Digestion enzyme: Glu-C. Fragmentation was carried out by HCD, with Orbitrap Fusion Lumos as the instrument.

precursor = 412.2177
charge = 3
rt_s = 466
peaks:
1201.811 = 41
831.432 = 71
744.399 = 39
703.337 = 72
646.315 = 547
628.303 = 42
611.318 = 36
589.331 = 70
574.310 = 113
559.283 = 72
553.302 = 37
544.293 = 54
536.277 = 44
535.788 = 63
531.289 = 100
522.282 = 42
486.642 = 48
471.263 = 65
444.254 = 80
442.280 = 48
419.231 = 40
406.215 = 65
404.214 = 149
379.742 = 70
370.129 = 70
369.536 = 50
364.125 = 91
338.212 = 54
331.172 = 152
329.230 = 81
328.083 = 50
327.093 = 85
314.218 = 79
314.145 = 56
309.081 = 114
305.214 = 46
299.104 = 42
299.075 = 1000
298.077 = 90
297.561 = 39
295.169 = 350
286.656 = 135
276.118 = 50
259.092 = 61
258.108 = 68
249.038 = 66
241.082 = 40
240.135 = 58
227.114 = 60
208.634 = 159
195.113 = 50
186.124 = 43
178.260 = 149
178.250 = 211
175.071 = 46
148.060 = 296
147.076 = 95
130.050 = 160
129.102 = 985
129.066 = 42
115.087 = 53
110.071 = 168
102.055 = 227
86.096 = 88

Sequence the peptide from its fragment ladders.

The precursor appears at m/z 412.2177 with charge 3+; its neutral mass is 1233.631 Da.

y series (read from the C-terminus; start 19.018, water plus a proton):
y1 148.060: +129.042 = E
y2 276.118: +128.058 = Q
y3 404.214: +128.096 = K
y5 589.331: +185.117 = possibly G + K (order not shown)
MH+ - last y ion: 645.31 = residues not identified by this step

In the b series, reading runs from the N-terminus and begins at a proton (1.007):
b2 175.071: +174.064 = perhaps S + S
b3 331.172: +156.101 = R
b4 444.254: +113.082 = L/I
b5 531.289: +87.035 = S
b6 646.315: +115.026 = D
b7 703.337: +57.022 = G
b8 831.432: +128.095 = K
Delta (MH+ - H2O - last b): 385.20 = residues not identified by this step

These singly charged ions give only part of the sequence: (174.064 Da)RLSDGKKQE. Leu and Ile weigh the same, so both are written L.

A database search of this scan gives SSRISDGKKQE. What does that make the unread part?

- SS: calculated 174.064, observed 174.064
Its calculated mass is 1233.631 Da, and the precursor gives 1233.631.

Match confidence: 99%
Labelled peaks:
mz,ion
646.315,b6
295.169,y5++
148.060,y1
102.055,E immonium
130.050,y1-H2O
331.172,b3
404.214,y3
286.656,y5-NH3++
574.310,y10++
531.289,b5
147.076,a2
86.096,L/I immonium
444.254,b4
314.218,int. GKK
703.337,b7
831.432,b8
589.331,y5
258.108,y2-H2O
471.263,b9-H2O++
406.215,parent-H2O+++
535.788,b10-NH3++
259.092,y2-NH3
314.145,b3-NH3
544.293,b10++
276.118,y2
442.280,int. GKKQ
175.071,b2
522.282,y9-NH3++
628.303,b6-H2O